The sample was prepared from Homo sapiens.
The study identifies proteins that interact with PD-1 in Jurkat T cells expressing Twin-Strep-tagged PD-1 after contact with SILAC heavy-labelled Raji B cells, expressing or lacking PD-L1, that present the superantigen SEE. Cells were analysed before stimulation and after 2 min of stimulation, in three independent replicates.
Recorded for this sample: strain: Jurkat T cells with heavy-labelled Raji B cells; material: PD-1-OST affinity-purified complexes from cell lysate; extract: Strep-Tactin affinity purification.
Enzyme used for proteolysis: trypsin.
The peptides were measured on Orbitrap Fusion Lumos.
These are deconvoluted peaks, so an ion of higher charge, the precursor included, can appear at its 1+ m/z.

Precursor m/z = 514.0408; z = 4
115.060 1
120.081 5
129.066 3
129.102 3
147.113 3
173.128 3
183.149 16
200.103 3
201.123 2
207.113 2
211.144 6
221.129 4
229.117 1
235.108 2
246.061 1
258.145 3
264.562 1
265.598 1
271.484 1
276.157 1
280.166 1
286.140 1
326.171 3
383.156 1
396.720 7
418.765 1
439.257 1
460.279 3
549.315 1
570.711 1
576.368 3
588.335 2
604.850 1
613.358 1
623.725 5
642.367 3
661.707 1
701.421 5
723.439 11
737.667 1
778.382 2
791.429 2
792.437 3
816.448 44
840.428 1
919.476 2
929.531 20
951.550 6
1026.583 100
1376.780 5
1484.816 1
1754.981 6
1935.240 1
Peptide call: AGAVGAHLPASGLDIFGDLK[Label:13C(6)15N(2)]K[Label:13C(6)15N(2)], probable
Molecular formula: C80[13C]12H149N21[15N]4O27 | Intensity explained: 15% | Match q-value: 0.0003 | Source protein: Signal peptidase complex catalytic subunit SEC11C (SEC11C, Q9BY50) | Measured neutral mass: 2052.134 Da
Identified fragments: 120.081 is F immonium | 129.066 is b2 | 200.103 is b3 | 418.765 is y7(2+) | 576.368 is y5 | 604.850 is y11(2+) | 642.367 is y19(3+) | 723.439 is y6 | 951.550 is y8 | 1376.780 is y13 | 1754.981 is y17